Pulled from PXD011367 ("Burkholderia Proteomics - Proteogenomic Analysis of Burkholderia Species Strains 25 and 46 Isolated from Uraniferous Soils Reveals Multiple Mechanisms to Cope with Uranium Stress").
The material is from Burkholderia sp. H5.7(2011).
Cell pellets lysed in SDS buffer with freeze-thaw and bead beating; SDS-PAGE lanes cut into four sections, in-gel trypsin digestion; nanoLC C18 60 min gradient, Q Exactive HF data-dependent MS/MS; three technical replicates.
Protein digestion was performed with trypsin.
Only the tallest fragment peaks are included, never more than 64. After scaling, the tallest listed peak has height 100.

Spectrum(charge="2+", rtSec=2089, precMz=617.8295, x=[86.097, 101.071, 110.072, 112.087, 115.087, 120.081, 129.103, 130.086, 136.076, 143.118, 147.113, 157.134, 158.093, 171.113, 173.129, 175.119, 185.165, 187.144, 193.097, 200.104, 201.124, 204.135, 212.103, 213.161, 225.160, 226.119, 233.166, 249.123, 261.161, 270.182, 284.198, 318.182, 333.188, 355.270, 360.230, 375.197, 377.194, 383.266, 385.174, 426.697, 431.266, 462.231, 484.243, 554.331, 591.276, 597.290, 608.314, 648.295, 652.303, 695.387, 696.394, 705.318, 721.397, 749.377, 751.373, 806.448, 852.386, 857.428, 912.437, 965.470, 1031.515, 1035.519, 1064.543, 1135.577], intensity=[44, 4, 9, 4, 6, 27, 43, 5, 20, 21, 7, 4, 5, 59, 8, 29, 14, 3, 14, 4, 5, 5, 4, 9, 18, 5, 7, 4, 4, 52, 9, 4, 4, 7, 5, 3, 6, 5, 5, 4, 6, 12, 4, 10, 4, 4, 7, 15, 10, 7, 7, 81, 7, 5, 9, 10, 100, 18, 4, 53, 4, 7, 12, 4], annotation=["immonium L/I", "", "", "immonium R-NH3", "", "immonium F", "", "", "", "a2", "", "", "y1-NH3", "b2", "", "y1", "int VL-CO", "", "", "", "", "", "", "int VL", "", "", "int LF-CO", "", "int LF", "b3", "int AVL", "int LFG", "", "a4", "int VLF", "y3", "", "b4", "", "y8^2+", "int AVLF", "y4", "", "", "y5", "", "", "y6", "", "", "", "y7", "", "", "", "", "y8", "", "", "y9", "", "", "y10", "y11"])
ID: VAVLFGGESAER
Confidence in the match: confident
Mods: none | Elemental formula: C54H87N15O18 | Error: +7.4 ppm | Share of listed intensity explained: 67%